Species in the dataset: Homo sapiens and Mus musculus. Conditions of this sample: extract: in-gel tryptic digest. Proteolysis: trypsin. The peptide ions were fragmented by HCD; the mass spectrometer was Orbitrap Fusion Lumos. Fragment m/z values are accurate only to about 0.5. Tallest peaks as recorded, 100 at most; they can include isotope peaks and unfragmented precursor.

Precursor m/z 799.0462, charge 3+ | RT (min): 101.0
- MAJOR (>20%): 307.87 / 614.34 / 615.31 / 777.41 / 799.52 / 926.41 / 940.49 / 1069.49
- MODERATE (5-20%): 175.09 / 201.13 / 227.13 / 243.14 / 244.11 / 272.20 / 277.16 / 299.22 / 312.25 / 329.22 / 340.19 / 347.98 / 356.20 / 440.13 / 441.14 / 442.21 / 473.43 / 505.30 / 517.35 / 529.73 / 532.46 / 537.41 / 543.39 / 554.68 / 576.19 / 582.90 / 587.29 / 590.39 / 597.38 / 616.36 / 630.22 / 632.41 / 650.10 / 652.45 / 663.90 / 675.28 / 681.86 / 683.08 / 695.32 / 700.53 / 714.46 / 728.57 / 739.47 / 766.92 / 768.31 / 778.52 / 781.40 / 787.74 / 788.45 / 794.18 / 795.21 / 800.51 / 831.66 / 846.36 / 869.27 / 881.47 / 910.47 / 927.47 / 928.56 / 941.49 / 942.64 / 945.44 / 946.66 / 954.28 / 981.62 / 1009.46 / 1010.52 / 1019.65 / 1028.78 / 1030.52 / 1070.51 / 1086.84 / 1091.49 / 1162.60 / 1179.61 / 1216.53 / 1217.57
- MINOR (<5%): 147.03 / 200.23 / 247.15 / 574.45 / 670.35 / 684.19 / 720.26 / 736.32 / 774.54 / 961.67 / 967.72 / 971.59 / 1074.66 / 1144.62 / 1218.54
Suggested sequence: [Acetyl]-QKDFLDGVYAFEYYPSTPGR
Conf.: very weak
Interpreted peaks: [(175.09, "y1"), (329.22, "y3"), (517.35, "y5"), (614.34, "y6"), (307.87, "y6^2"), (777.41, "y7"), (940.49, "y8"), (1069.49, "y9"), (1216.53, "y10"), (299.22, "b2"), (846.36, "b7"), (945.44, "b8"), (473.43, "b8^2"), (1179.61, "b10"), (590.39, "b10^2"), (663.90, "b11^2"), (1091.49, "b9-NH3"), (615.31, "y6 13C"), (778.52, "y7 13C"), (941.49, "y8 13C"), (1070.51, "y9 13C"), (1217.57, "y10 13C")]